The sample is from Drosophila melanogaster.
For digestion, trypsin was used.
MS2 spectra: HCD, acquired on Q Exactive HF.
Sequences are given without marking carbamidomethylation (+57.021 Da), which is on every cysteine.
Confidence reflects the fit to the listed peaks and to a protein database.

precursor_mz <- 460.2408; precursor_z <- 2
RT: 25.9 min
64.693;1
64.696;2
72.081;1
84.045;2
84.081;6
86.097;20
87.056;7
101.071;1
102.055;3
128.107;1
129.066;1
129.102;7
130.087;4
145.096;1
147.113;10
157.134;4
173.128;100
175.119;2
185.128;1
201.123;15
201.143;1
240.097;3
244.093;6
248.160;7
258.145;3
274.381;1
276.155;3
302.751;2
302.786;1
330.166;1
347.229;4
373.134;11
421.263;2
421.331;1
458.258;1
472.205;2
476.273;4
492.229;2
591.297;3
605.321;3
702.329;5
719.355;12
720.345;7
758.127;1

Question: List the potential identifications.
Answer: SLNEEVTK, probability 99%

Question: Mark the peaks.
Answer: a2 (173.128); Imm-L/I (86.097); b2 (201.123); y6 (719.355); NEE internal (373.134); y1 (147.113); y1-H2O (129.102); y2 (248.160); Imm-N (87.056); Imm-K-NH3 (84.081); NE internal (244.093); y6-NH3 (702.329); y1-NH3 (130.087); y3 (347.229); y4 (476.273); Imm-E (102.055); y5 (605.321); Imm-E-H2O (84.045); NEEV internal (472.205); Imm-V (72.081); y4-H2O (458.258)
Probable co-eluting peptide: SLEVSEEK (2+, m/z 460.73): y2 (276.155); b3 (330.166); y4 (492.229); y5 (591.297); y6 (720.345)